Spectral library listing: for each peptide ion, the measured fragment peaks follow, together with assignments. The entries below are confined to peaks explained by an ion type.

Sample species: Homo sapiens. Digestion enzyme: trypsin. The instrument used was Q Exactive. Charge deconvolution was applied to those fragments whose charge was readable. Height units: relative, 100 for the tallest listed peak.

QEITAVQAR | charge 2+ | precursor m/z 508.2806
158.092 / 4 y1-NH3
173.091 / 6 internal TA
175.118 / 18 y1
187.144 / 14 internal IT-CO
197.128 / 7 internal IT-H2O
215.139 / 14 internal IT
228.134 / 3 internal VQ
230.113 / 15 a2
240.097 / 25 b2-H2O
241.081 / 9 b2-NH3
246.156 / 6 y2
258.108 / 17 b2
353.181 / 10 b3-H2O
354.165 / 6 b3-NH3
374.214 / 17 y3
455.215 / 10 b4-NH3
473.282 / 42 y4
525.264 / 3 b5-H2O
544.319 / 57 y5
645.366 / 100 y6
758.449 / 65 y7
887.489 / 8 y8
P(correct): 99%